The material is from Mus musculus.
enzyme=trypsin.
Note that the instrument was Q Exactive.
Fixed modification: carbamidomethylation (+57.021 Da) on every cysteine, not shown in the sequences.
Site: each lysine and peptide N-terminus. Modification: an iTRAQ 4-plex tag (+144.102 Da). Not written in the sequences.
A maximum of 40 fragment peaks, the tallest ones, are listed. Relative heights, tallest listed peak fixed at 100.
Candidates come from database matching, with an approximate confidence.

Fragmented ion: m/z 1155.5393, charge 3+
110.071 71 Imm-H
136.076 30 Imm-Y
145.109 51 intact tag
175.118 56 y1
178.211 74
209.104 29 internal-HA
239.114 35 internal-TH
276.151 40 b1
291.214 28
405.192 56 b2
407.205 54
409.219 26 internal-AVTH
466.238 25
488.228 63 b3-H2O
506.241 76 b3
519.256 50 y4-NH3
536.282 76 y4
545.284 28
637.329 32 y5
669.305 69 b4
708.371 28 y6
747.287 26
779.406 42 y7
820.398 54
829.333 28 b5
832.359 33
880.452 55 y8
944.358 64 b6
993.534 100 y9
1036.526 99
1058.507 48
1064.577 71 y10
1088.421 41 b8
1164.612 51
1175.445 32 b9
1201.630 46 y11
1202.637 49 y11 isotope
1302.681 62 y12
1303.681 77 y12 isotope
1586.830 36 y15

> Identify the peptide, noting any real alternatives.
- METYCN[Deamidated]SGSTDTSSVINAVTHALTAATPYTR (confidence 0.99)

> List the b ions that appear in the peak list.
b1, b2, b3, b4, b5, b6, b8 and b9.